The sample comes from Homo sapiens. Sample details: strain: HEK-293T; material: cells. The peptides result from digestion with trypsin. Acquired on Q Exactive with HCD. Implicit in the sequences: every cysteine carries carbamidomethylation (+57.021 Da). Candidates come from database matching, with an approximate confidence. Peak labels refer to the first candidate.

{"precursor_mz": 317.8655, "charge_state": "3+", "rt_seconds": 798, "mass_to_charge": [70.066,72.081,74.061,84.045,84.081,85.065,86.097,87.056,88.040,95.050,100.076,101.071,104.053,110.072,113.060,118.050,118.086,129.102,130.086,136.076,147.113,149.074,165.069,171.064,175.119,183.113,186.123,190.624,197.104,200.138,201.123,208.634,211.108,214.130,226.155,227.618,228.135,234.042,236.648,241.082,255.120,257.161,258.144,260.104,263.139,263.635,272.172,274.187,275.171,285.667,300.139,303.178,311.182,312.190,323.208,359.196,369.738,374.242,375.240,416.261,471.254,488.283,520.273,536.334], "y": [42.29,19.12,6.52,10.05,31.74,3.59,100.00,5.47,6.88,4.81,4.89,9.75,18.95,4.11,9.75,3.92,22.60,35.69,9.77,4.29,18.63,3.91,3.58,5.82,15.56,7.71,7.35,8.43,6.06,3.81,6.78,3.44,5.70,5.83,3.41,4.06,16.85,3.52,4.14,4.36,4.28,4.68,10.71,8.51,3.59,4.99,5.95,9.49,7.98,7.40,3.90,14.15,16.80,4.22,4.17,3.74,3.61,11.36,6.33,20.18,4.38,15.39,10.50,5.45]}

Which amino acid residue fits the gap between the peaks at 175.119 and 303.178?
The gap is 128.059, which matches glutamine (Q), residue mass 128.059.

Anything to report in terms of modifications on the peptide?
None.

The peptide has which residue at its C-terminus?
Arginine, symbol R.

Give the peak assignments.
175.12 (y1 +R), 303.18 (y2 +Q), 416.26 (y3 +L), 208.63 (y3++), 369.74 (y6++ +PPK), 214.13 (b2 +GR), 311.18 (b3 +P), 536.33 (b5 +PK), 197.10 (b2-NH3), 312.19 (prec-NH3+++), 323.21 (PPK internal), 70.07 (immonium P), 84.05 (immonium Q-NH3), 84.08 (immonium K-NH3), 86.10 (immonium L/I), 101.07 (immonium Q)

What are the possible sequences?
GRPPKLQR (95%)

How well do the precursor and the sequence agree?
The m/z calculates to 317.8664, so the error is -2.8 ppm.

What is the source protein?
N-acylneuraminate cytidylyltransferase (CMAS, Q8NFW8), residues 22 to 29.

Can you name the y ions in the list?
y1, y2, y3 and y6.

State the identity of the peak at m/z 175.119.
The peak at m/z 175.119 comes from y1, that is, the last residue (R), charge 1+.